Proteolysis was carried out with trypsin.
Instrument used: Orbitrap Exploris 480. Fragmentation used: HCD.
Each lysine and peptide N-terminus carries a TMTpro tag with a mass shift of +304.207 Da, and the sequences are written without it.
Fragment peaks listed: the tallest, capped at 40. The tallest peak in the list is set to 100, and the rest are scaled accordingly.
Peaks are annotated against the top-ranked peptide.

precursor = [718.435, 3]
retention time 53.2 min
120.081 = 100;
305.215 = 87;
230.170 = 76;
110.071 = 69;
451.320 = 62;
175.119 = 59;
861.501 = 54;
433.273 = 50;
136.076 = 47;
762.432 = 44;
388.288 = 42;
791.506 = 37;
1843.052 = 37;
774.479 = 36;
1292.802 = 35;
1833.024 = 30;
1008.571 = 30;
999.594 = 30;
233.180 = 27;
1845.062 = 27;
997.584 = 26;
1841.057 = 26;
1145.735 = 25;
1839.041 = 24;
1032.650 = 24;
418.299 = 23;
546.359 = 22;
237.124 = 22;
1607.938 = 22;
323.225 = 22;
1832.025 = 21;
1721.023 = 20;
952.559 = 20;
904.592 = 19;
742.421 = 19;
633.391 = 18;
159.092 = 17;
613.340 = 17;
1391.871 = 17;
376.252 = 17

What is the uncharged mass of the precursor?
Evaluating 3 × (m/z − 1.00728) gives 2152.283 Da.

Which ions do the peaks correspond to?
y1 = 451.320, y4 = 791.506, y5 = 904.592, y6 = 1032.650, y7 = 1145.735, y8 = 1292.802, y9 = 1391.871, y11 = 1607.938, y12 = 1721.023, b1 = 433.273, b2 = 546.359, b3 = 633.391, b4 = 762.432, b5 = 861.501, b6 = 1008.571, y4-NH3 = 774.479, imm. F = 120.081, cleaved tag = 305.215

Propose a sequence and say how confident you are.
QLSEVFIQLPSRK (confidence 99%)

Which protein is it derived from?
SWI/SNF-related matrix-associated actin-dependent regulator of chromatin subfamily A member 2 (SMARCA2, P51531), residues 1422 to 1434 (not unique: other genes encoding it, 1).

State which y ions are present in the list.
y1, y4, y5, y6, y7, y8, y9, y11 and y12.

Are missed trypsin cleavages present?
The count is 1, after R12.

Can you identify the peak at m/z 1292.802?
The peak at m/z 1292.802 comes from y8, that is, the last 8 residues (FIQLPSRK), charge 1+.